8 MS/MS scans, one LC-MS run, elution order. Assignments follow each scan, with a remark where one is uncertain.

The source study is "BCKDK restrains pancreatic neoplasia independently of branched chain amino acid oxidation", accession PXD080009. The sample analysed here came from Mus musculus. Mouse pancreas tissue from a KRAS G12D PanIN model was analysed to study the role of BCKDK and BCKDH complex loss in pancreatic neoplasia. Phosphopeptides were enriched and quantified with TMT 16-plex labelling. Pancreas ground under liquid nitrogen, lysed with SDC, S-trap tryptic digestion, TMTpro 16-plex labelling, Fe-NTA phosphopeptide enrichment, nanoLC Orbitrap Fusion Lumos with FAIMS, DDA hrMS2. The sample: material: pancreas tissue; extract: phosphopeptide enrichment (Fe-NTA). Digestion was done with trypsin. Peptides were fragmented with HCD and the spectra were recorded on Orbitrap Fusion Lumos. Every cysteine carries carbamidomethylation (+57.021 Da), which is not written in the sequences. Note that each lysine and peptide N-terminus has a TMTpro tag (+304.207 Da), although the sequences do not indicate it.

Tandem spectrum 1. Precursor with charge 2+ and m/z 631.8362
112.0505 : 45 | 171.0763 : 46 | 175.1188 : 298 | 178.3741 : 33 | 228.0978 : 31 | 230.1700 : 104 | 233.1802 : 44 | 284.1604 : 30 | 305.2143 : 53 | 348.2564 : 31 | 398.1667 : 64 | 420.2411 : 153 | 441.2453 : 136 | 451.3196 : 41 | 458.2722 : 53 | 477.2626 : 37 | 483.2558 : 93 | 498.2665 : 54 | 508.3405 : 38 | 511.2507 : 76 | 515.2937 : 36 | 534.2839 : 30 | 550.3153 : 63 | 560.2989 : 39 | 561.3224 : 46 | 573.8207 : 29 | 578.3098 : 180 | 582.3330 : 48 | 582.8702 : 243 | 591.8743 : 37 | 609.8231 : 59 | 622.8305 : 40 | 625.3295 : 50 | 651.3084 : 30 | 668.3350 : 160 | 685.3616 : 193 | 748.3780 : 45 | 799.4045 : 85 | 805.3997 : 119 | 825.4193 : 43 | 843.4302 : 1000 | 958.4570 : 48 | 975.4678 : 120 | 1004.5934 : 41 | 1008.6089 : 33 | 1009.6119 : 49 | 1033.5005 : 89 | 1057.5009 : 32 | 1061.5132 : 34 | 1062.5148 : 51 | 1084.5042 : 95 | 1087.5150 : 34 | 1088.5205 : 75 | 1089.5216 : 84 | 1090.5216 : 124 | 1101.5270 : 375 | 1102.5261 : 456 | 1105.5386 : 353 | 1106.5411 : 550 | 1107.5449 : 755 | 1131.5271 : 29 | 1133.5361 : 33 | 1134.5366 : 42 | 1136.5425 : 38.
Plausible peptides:
1. DGTP(ox)GGP(ox)GIR - more likely than not
What each peak is: 175.1188 is y1 +R, 458.2722 is y4 +P(ox)GI, 515.2937 is y5 +G, 685.3616 is y7 +P(ox)G, 843.4302 is y9 +GT, 420.2411 is b1 +D, 477.2626 is b2 +G, 578.3098 is b3 +T, 748.3780 is b5 +P(ox)G, 805.3997 is b6 +G, 975.4678 is b8 +P(ox)G, 441.2453 is y4-NH3, 498.2665 is y5-NH3, 668.3350 is y7-NH3, 825.4193 is y9-H2O, 560.2989 is b3-H2O, 550.3153 is a3, 622.8305 is parent-H2O^2, 228.0978 is internal-P(ox)GG, 284.1604 is internal-P(ox)GI, 398.1667 is internal-P(ox)GGP(ox)G, 511.2507 is internal-P(ox)GGP(ox)GI, 305.2143 is intact tag

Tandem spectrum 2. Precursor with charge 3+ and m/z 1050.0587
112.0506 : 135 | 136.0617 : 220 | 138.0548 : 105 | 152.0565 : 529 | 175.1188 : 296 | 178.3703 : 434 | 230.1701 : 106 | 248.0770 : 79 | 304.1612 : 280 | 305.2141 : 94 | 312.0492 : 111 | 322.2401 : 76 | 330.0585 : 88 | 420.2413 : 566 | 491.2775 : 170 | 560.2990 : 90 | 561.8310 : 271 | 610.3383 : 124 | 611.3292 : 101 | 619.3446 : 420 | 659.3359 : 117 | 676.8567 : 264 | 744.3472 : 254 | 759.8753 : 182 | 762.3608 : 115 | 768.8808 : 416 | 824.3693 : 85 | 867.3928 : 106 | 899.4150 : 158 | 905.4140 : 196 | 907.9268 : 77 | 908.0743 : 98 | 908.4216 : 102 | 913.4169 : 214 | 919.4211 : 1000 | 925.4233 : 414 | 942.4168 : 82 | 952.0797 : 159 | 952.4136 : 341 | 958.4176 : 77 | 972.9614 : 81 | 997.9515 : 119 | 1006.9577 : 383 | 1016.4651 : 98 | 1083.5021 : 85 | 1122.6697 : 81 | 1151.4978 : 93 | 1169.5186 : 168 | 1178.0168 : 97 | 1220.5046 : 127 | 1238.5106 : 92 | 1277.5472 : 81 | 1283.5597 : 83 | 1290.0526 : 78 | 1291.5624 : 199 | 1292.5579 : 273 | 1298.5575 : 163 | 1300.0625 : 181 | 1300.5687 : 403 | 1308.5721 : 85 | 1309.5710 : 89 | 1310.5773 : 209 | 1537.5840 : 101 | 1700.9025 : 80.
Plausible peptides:
1. DAS(ph)S(ph)DS(ph)EYDS(ph)DDDRTKEER - about even
2. DAS(ph)SDS(ph)EY(ph)DS(ph)DDDRTKEER - less likely
3. DASS(ph)DS(ph)EY(ph)DS(ph)DDDRTKEER - less likely
Localization is not certain.
What each peak is (top candidate): 175.1188 is y1 +R, 304.1612 is y2 +E, 561.8310 is y6^2, 619.3446 is y7^2 +D, 676.8567 is y8^2 +D, 420.2413 is b1 +D, 491.2775 is b2 +A, 610.3383 is y7-H2O^2, 768.8808 is y10-H3PO4^2, 907.9268 is y12-H3PO4^2, 560.2990 is b3-H3PO4, 305.2141 is intact tag, 908.4216 is y12-H3PO4^2+i

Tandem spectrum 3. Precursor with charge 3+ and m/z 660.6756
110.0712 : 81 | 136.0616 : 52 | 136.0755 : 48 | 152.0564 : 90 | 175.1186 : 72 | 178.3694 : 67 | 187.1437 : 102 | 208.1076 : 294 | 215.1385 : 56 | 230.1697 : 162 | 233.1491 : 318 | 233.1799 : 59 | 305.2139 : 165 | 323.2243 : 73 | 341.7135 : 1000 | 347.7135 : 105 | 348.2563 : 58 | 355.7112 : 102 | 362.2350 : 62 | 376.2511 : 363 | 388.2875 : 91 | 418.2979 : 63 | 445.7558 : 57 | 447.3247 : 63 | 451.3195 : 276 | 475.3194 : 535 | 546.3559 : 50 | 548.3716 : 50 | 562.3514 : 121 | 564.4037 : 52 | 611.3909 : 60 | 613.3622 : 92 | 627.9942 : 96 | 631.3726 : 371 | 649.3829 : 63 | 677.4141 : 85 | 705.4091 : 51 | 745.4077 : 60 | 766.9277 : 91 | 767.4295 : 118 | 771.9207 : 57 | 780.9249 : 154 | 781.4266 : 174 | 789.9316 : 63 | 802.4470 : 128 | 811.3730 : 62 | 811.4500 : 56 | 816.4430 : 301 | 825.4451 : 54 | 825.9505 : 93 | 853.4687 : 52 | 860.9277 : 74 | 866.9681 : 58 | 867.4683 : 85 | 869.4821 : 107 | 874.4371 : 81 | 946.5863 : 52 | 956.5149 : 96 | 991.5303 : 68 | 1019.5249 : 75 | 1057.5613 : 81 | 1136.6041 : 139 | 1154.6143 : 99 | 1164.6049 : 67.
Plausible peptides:
1. AVSS(ph)PPTSPRPGSAATI - almost certain
What each peak is: 233.1491 is y2 +TI, 869.4821 is y9, 956.5149 is y10 +S, 1057.5613 is y11 +T, 1154.6143 is y12 +P, 376.2511 is b1 +A, 475.3194 is b2 +V, 562.3514 is b3 +S, 874.4371 is b15^2, 215.1385 is y2-H2O, 1136.6041 is y12-H2O, 631.3726 is b4-H3PO4, 789.9316 is b14-H3PO4^2, 825.4451 is b15-H3PO4^2, 348.2563 is a1, 447.3247 is a2, 305.2139 is intact tag, 825.9505 is b15-H3PO4^2+i

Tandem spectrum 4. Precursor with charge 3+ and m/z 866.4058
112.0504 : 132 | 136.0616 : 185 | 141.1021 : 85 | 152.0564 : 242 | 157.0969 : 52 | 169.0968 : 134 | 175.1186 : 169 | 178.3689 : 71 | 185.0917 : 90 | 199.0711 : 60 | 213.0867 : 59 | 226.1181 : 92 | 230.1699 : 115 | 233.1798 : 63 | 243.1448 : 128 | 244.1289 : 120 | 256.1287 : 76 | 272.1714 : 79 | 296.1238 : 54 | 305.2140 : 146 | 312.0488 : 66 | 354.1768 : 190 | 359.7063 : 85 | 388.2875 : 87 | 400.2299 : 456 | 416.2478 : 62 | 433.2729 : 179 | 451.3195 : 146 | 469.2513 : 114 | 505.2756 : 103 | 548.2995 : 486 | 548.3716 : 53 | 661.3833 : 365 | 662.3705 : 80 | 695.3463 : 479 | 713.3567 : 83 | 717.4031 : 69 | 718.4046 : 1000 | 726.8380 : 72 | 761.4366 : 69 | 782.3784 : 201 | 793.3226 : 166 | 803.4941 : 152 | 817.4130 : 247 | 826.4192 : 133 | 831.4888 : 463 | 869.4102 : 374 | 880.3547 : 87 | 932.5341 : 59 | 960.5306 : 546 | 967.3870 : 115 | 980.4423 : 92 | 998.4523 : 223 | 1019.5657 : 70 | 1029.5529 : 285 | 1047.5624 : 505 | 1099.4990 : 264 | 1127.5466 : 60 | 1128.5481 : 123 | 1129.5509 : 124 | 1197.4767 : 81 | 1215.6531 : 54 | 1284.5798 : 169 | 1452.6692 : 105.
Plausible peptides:
1. QDLGLESPAGQTESSPES(ph)PQR - almost certain
What each peak is: 175.1186 is y1 +R, 400.2299 is y3 +PQ, 793.3226 is y6 +PES(ph), 880.3547 is y7 +S, 967.3870 is y8 +S, 1197.4767 is y10 +TE, 433.2729 is b1 +Q, 548.2995 is b2 +D, 661.3833 is b3 +L, 718.4046 is b4 +G, 831.4888 is b5 +L, 960.5306 is b6 +E, 1047.5624 is b7 +S, 1215.6531 is b9 +PA, 469.2513 is y4-H3PO4, 695.3463 is y6-H3PO4, 782.3784 is y7-H3PO4, 869.4102 is y8-H3PO4, 998.4523 is y9-H3PO4, 1099.4990 is y10-H3PO4, 1284.5798 is y12-H3PO4, 1452.6692 is y14-H3PO4, 726.8380 is y14-H3PO4^2, 1029.5529 is b7-H2O, 803.4941 is a5, 932.5341 is a6, 1019.5657 is a7, 141.1021 is internal-PA-CO, 157.0969 is internal-SP-CO, 169.0968 is internal-PA, 185.0917 is internal-SP, 226.1181 is internal-PQ, 256.1287 is internal-SPA, 354.1768 is internal-PAGQ, 305.2140 is intact tag

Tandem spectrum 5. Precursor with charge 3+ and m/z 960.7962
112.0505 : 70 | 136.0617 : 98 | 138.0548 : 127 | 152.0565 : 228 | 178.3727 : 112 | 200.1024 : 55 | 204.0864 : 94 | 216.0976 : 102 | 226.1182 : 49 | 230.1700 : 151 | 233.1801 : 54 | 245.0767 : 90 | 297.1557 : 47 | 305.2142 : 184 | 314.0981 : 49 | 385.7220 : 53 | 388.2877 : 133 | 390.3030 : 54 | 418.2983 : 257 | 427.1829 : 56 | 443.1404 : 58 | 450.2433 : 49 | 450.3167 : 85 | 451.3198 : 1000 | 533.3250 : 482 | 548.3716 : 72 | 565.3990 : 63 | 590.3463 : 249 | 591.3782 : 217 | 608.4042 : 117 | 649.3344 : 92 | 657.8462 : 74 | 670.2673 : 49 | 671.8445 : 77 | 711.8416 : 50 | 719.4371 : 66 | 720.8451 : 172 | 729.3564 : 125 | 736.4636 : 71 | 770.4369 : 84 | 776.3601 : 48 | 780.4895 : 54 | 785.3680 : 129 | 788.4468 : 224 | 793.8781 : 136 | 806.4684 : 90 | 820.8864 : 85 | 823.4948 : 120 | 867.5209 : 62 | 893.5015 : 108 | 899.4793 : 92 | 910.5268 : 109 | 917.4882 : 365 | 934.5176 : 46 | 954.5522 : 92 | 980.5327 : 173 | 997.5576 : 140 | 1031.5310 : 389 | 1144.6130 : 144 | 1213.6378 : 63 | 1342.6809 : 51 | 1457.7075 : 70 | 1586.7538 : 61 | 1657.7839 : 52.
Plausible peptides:
1. LDGPTENIS(ph)EDEAQSSSQ(deam)RK - highly likely
What each peak is: 451.3198 is y1 +K, 736.4636 is y3 +Q(deam)R, 823.4948 is y4 +S, 910.5268 is y5 +S, 997.5576 is y6 +S, 418.2983 is b1 +L, 533.3250 is b2 +D, 590.3463 is b3 +G, 788.4468 is b5 +PT, 917.4882 is b6 +E, 1031.5310 is b7 +N, 1144.6130 is b8 +I, 719.4371 is y3-NH3, 806.4684 is y4-NH3, 893.5015 is y5-NH3, 980.5327 is y6-NH3, 770.4369 is b5-H2O, 899.4793 is b6-H2O, 1213.6378 is b9-H3PO4, 1342.6809 is b10-H3PO4, 1457.7075 is b11-H3PO4, 1586.7538 is b12-H3PO4, 1657.7839 is b13-H3PO4, 390.3030 is a1, 200.1024 is internal-AQ, 216.0976 is internal-QS, 245.0767 is internal-ED, 305.2142 is intact tag

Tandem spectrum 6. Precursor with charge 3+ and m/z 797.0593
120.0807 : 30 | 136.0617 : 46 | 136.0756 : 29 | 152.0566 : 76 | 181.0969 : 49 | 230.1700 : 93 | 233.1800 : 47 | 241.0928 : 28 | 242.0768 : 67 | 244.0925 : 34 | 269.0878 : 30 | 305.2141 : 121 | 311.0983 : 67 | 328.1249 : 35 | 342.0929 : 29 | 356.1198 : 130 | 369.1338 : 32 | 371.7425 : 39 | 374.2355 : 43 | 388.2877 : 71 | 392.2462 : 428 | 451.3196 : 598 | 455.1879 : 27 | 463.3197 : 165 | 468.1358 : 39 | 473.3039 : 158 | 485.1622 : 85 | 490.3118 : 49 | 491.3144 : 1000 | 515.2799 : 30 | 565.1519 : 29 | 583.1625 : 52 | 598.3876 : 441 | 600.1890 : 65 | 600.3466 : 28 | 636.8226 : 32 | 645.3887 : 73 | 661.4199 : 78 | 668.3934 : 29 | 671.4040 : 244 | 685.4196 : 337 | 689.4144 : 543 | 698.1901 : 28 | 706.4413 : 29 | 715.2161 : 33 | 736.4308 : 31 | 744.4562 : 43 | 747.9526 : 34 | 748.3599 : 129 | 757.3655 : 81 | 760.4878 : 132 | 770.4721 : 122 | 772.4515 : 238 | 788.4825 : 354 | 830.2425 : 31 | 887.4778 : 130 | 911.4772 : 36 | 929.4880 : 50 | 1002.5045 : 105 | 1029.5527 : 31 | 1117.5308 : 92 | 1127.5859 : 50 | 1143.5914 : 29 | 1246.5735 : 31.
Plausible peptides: not identified

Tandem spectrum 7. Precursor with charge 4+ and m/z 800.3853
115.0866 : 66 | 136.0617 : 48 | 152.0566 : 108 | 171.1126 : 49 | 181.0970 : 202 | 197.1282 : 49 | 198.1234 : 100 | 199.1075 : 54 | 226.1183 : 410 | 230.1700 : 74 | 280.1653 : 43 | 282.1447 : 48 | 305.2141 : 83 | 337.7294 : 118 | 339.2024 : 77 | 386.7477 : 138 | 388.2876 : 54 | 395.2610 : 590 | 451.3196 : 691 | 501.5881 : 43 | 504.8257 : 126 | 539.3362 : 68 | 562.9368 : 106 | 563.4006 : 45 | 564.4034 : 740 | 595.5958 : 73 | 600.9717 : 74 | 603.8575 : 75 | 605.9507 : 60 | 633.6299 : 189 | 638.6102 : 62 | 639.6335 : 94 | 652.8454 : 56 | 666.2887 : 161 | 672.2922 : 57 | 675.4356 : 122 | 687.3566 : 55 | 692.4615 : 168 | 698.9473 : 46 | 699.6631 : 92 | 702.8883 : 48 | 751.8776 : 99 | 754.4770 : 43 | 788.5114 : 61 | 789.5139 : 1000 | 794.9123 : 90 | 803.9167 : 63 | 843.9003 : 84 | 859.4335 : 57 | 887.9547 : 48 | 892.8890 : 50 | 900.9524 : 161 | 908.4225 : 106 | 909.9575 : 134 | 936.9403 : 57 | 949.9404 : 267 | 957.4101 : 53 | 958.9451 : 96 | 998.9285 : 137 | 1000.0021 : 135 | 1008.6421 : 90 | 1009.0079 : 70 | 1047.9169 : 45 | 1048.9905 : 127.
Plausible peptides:
1. KRDS(ph)ES(ph)ES(ph)DETPTVPQLK - almost certain
What each peak is: 451.3196 is y1 +K, 564.4034 is y2 +L, 692.4615 is y3 +Q, 789.5139 is y4 +P, 395.2610 is y4^2, 1008.6421 is b3 +KRD, 504.8257 is b3^2, 652.8454 is b5^2 +S(ph)E, 675.4356 is y3-NH3, 386.7477 is y4-NH3^2, 539.3362 is b4-H3PO4^2, 603.8575 is b5-H3PO4^2, 687.3566 is b6-H3PO4^2, 751.8776 is b7-H3PO4^2, 892.8890 is b9-H3PO4^2, 957.4101 is b10-H3PO4^2, 1047.9169 is b11-H2O^2, 171.1126 is internal-TP-CO, 181.0970 is internal-TP-H2O, 197.1282 is internal-VP, 198.1234 is internal-PQ-CO, 199.1075 is internal-TP, 226.1183 is internal-PQ, 339.2024 is internal-PQL, 305.2141 is intact tag

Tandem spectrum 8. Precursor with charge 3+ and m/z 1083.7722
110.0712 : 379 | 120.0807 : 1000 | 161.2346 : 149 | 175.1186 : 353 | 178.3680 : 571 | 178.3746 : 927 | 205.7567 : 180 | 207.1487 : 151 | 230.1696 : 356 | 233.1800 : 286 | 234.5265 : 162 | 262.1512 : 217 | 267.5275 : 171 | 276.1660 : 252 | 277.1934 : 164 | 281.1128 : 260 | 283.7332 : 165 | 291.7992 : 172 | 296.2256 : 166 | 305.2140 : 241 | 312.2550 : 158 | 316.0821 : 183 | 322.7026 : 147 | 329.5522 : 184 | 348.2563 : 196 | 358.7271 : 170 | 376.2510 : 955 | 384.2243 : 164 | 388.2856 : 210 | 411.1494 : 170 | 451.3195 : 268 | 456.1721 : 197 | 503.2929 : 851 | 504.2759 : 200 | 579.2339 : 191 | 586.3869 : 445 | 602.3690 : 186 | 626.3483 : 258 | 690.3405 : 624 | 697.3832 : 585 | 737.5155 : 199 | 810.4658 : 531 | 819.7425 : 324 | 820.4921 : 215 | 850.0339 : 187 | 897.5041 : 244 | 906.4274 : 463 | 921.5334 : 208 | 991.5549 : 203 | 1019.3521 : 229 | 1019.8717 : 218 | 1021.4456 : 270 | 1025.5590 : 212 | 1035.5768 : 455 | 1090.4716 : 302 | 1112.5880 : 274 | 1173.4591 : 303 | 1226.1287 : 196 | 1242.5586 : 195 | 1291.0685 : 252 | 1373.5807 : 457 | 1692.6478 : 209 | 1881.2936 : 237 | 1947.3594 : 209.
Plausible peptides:
1. APLSFTNPLHS(ph)DDS(ph)DS(ph)DGGSSDGAVTR - more likely than not
What each peak is: 175.1186 is y1 +R, 276.1660 is y2 +T, 503.2929 is y5 +GAV, 906.4274 is y10, 1021.4456 is y11 +D, 376.2510 is b1 +A, 586.3869 is b3 +PL, 820.4921 is b5 +SF, 921.5334 is b6 +T, 1035.5768 is b7 +N, 1090.4716 is y12-H3PO4, 348.2563 is a1, 110.0712 is immonium H, 120.0807 is immonium F, 305.2140 is intact tag